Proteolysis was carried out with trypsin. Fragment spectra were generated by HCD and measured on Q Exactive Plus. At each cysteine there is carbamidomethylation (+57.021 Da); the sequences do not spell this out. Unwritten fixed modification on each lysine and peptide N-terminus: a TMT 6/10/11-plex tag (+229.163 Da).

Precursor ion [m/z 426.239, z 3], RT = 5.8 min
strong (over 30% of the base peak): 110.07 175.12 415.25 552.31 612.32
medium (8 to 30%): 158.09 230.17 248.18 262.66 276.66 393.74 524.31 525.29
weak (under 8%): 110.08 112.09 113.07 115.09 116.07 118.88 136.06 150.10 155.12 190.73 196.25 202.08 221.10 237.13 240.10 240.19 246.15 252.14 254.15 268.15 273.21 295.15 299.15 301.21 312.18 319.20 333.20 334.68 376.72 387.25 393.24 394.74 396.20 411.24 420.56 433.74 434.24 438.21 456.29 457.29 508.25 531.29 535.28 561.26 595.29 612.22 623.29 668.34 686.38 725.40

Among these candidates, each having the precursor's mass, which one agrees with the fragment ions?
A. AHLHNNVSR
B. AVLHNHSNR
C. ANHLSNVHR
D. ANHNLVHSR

Best fit: C
b and y ions that find a matching peak: 2 for A, 2 for B, 13 for C and 6 for D.

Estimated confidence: firm, 99%
Matched peaks:
* 110.07 = H immonium
* 112.09 = R-NH3 immonium
* 158.09 = y1-NH3
* 175.12 = y1
* 202.08 = int. SN
* 230.17 = whole tag
* 237.13 = int. VH
* 268.15 = b3-NH3++
* 273.21 = a1
* 276.66 = b3++
* 295.15 = y2-NH3
* 301.21 = b1
* 312.18 = y2
* 333.20 = b4++
* 376.72 = b5++
* 387.25 = a2
* 411.24 = y3
* 415.25 = b2
* 420.56 = p-NH3+++
* 433.74 = b6++
* 438.21 = int. SNVH
* 524.31 = a3
* 525.29 = y4
* 535.28 = b3-NH3
* 552.31 = b3
* 595.29 = y5-NH3
* 612.32 = y5
* 725.40 = y6